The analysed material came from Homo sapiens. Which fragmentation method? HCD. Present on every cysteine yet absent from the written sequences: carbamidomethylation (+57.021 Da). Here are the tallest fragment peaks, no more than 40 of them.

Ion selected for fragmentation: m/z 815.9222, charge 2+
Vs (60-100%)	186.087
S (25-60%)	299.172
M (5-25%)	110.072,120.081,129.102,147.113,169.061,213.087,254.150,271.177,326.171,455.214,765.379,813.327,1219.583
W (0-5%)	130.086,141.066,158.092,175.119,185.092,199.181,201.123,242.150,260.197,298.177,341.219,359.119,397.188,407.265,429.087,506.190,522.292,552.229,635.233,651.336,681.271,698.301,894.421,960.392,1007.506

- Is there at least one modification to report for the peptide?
  Nope.

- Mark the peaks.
  186.087 b2, 299.172 b3, 169.061 b2-NH3, 1219.583 y10, 213.087 int PD, 271.177 a3, 326.171 int LPD, 455.214 int PDIE, 147.113 y1, 765.379 y6, 120.081 immonium F, 129.102 y1-H2O, 522.292 y4, 407.265 y3, 894.421 y7, 1007.506 y8, 130.086 y1-NH3, 341.219 int NIL, 158.092 a2, 260.197 y2, 185.092 int PD-CO, 359.119 int NED, 506.190 int NEDF, 698.301 int PDIENE, 651.336 y5

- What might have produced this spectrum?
  * ANILPDIENEDFIK, very strong, 99%

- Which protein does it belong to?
  Glioma pathogenesis-related protein 1 (GLIPR1, P48060), residues 22 to 35.